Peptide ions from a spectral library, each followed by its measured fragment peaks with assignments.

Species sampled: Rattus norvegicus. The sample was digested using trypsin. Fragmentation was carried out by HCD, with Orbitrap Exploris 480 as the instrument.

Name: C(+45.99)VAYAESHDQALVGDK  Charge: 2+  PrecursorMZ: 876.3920
129.103 [20.1] (y1-H2O)
130.086 [9.6] (y1-NH3)
136.076 [23.0] (imm. Y)
147.113 [29.3] (y1)
207.112 [11.3] (internal AY-CO)
221.078 [63.8] (a2)
235.107 [13.0] (internal AY)
249.073 [81.3] (b2)
262.140 [16.9] (y2)
306.144 [6.2] (internal AYA)
319.161 [100.0] (y3)
320.110 [94.3] (b3)
418.230 [40.7] (y4)
435.184 [6.1] (internal AYAE)
455.184 [13.8]
483.173 [21.2] (b4)
491.747 [6.5] (y9^2+)
526.213 [9.2] (a5)
531.313 [19.1] (y5)
535.269 [10.2] (y10^2+)
554.208 [9.2] (b5)
599.786 [9.8] (y11^2+)
602.355 [13.3] (y6)
611.732 [6.1]
635.306 [30.2] (y12^2+)
668.260 [5.7]
683.246 [6.1] (b6)
716.838 [68.7] (y13^2+)
730.412 [22.0] (y7)
743.344 [7.1] (y14-H2O^2+)
751.369 [6.7]
752.358 [88.9] (y14^2+)
801.886 [6.1] (y15^2+)
802.397 [7.8]
845.436 [31.2] (y8)
849.892 [5.5]
852.378 [8.8]
858.388 [13.4]
867.389 [13.4] (parent-H2O^2+)
867.887 [17.1] (parent-H2O^2+ isotope)
880.407 [9.3]
907.337 [6.2] (b8)
951.445 [7.9]
973.401 [6.0]
982.496 [46.0] (y9)
991.500 [5.2]
1022.369 [13.5] (b9)
1069.526 [67.4] (y10)
1086.484 [8.8]
1114.511 [6.1]
1150.430 [13.9] (b10)
1180.548 [9.2] (y11-H2O)
1185.557 [10.4]
1198.571 [64.1] (y11)
1221.469 [35.9] (b11)
1269.606 [75.6] (y12)
1334.551 [38.2] (b12)
1357.596 [5.2]
1432.676 [29.3] (y13)
1433.639 [56.1]
1434.621 [27.5]
1503.703 [28.3] (y14)
1605.685 [10.5]
1606.664 [8.2]
Confidence: secure

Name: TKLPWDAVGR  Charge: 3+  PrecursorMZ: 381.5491
110.071 [4.4]
112.087 [4.2] (imm. R-NH3)
115.087 [10.9]
116.071 [4.7]
120.081 [9.0]
129.102 [68.2]
130.065 [44.5]
136.076 [5.0]
143.118 [8.9] (internal AV-CO)
147.113 [6.3]
158.092 [7.4] (y1-NH3)
159.077 [6.5] (internal DA-CO)
159.092 [73.2] (imm. W)
166.108 [5.6] (y3^2+)
170.061 [4.2]
171.113 [5.8] (internal AV)
172.109 [4.1]
175.119 [17.8] (y1)
183.148 [4.5] (internal LP-CO)
187.071 [6.5] (internal DA)
187.087 [8.3]
197.129 [7.6]
201.627 [4.0] (y4^2+)
206.649 [5.2]
211.144 [5.1] (internal LP)
212.140 [6.8] (b2-H2O)
215.114 [18.3] (y2-NH3)
215.139 [5.5]
230.150 [22.7] (b2)
232.140 [61.3] (y2)
256.145 [9.6] (internal PW-CO)
270.182 [5.0]
284.140 [17.7] (internal PW)
285.088 [4.1]
290.685 [8.0]
291.182 [4.2]
299.689 [32.8]
313.688 [5.3] (b5^2+)
314.185 [6.9] (y3-NH3)
325.223 [16.0] (b3-H2O)
331.209 [65.3] (y3)
343.233 [23.6] (b3)
343.671 [3.5]
367.237 [11.7]
369.226 [4.3]
371.199 [12.2] (b6^2+)
397.223 [9.7] (internal LPW)
399.166 [20.3] (internal PWD)
400.706 [20.3] (y7^2+)
402.246 [92.8] (y4)
413.195 [3.8]
440.288 [15.6] (b4)
470.205 [4.2] (internal PWDA)
484.293 [3.6]
499.265 [7.6] (y5-H2O)
512.248 [12.6] (internal LPWD)
517.272 [100.0] (y5)
525.316 [6.0] (internal KLPW)
612.341 [3.8]
640.350 [4.9]
703.349 [13.7] (y6)
704.362 [4.6]
741.392 [6.4] (b6)
800.413 [10.7]
Confidence: secure